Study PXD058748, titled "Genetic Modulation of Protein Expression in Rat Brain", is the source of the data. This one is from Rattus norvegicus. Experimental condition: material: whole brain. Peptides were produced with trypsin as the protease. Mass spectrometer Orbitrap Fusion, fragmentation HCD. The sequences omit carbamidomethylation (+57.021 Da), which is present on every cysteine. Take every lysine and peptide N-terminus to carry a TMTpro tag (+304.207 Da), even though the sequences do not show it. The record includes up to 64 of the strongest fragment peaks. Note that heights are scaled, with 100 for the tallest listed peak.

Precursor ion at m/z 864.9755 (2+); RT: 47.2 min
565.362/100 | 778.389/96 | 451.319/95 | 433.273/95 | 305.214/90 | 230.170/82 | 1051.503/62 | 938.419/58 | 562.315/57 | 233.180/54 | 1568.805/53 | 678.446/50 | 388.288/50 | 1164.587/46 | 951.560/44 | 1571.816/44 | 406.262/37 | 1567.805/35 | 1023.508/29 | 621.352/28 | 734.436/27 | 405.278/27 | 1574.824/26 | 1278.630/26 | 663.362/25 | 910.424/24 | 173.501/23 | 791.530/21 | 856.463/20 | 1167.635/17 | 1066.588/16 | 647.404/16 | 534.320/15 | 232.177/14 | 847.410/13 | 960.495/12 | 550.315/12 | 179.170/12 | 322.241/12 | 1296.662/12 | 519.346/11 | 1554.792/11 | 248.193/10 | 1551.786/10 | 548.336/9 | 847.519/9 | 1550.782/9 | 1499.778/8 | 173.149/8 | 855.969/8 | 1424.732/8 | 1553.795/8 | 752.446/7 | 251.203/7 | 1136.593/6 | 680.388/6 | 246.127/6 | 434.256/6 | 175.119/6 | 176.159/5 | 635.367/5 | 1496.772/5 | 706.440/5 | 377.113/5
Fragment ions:
  451.319 y1 +K
  565.362 y2 +N
  678.446 y3 +L
  791.530 y4 +L
  951.560 y5 +C
  1066.588 y6 +D
  1167.635 y7 +T
  433.273 b1 +Q
  562.315 b2 +E
  663.362 b3 +T
  778.389 b4 +D
  938.419 b5 +C
  1051.503 b6 +L
  1164.587 b7 +L
  1278.630 b8 +N
  548.336 y2-NH3
  405.278 a1
  534.320 a2
  635.367 a3
  910.424 a5
  1023.508 a6
  1136.593 a7
  855.969 prec-H2O^2
  856.463 prec-NH3^2
  377.113 int(TDC)
  305.214 tag ion
Shortlist:
* QETDCLLNK | near certain
Modified residues: only the fixed ones; Formula: C61[13C]14H127N15[15N]4O24S; Monoisotopic mass: 1727.9373 Da; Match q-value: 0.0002